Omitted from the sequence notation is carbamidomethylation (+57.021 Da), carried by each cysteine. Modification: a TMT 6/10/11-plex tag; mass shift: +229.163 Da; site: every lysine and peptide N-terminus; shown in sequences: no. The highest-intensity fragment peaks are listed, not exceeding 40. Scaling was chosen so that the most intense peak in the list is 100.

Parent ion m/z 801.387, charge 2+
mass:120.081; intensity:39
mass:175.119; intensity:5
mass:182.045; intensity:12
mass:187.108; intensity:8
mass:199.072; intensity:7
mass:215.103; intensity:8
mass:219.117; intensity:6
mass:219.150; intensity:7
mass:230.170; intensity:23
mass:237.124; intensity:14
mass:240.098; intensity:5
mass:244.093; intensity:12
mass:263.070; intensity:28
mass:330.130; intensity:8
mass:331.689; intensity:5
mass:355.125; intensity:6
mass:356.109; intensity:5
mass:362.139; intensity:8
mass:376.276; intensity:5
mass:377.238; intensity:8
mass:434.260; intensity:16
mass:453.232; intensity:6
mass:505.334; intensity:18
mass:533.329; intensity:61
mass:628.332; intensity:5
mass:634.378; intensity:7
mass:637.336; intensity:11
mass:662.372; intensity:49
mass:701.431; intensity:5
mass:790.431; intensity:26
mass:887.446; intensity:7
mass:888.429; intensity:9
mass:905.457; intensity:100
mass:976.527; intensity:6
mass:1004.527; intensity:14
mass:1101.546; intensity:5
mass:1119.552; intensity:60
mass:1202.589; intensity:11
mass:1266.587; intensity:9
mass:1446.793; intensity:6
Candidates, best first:
* FGVEQDVDM[+15.9949]VFA, very strong, 99%
Chemical formula: C69[13C]4H109N14[15N]O23S | Monoisotopic mass: 1600.7646 Da | Matched intensity: 85% | Protein match: Pyruvate kinase PKM (PKM, P14618)
Peak identities:
* 120.081 = immonium F
* 187.108 = internal-DV-CO
* 215.103 = internal-DV
* 230.170 = intact tag
* 237.124 = y_2
* 244.093 = internal-QD
* 263.070 = internal-DM[+15.9949]
* 330.130 = internal-DVD
* 362.139 = internal-VDM[+15.9949]
* 377.238 = b_1
* 434.260 = b_2
* 505.334 = a_3
* 533.329 = b_3
* 634.378 = a_4
* 662.372 = b_4
* 790.431 = b_5
* 887.446 = b_6-H2O
* 888.429 = b_6-NH3
* 905.457 = b_6
* 976.527 = a_7
* 1004.527 = b_7
* 1101.546 = b_8-H2O
* 1119.552 = b_8
* 1202.589 = b_9-CH4SO
* 1266.587 = b_9

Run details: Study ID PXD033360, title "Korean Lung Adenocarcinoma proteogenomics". Material from Homo sapiens was analysed. Cryo-pulverized tissue lysed in 8 M urea, reduced, alkylated, LysC/trypsin digested, TMT 10-plex labelled, high-pH reversed-phase fractionated (24 fractions), nanoLC C18 50 cm, 180 min gradient, Q Exactive DDA HCD. Sample details: material: lung tissue; clinical group: never-smoker lung adenocarcinoma without EGFR or ALK alteration; extract: tryptic peptides, high-pH reversed-phase fraction, global proteome; fraction: 7. Enzymatic digestion was performed using trypsin. Mass spectrometer Q Exactive, fragmentation HCD.